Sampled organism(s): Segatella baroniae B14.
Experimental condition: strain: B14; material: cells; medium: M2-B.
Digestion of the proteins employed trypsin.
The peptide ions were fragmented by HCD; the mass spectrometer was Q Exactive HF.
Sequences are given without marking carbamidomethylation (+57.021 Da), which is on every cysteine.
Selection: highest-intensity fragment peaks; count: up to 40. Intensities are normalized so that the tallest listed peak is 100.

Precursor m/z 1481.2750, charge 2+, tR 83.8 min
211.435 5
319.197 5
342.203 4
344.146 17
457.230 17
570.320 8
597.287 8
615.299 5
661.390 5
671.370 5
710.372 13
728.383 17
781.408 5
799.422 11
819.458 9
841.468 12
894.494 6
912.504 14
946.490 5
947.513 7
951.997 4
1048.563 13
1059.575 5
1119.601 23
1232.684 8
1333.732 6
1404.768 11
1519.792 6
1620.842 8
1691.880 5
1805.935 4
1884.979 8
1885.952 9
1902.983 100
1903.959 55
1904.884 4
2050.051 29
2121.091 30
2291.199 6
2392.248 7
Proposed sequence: DLDLITGIAFPNATDATIATQSATQITAK
ID confidence: 0.99
Next best: nothing close
Mods: none
Formula: C129H213N33O46
Calculated mass: 2960.5342 Da
Precursor error: +0.4 ppm
Matched intensity: 81%
Bonds covered: 21 of 28
Protein match: Putative polygalacturonase (PBR_0366, D8DY17)
Position in protein: 320-348
Fragment ions:
211.435 5 unassigned
319.197 5 y3
342.203 4 internal-LDL
344.146 17 b3
457.230 17 b4
570.320 8 b5
597.287 8 unassigned
615.299 5 unassigned
661.390 5 y6
671.370 5 b6
710.372 13 b7-H2O
728.383 17 b7
781.408 5 unassigned
799.422 11 unassigned
819.458 9 y8
841.468 12 b8
894.494 6 b9-H2O
912.504 14 b9
946.490 5 unassigned
947.513 7 y9
951.997 4 y19 2+
1048.563 13 y10
1059.575 5 b10
1119.601 23 y11
1232.684 8 y12
1333.732 6 y13
1404.768 11 y14
1519.792 6 y15
1620.842 8 y16
1691.880 5 y17
1805.935 4 y18
1884.979 8 y19-H2O
1885.952 9 y19-NH3
1902.983 100 y19
1903.959 55 unassigned
1904.884 4 unassigned
2050.051 29 y20
2121.091 30 y21
2291.199 6 y23
2392.248 7 y24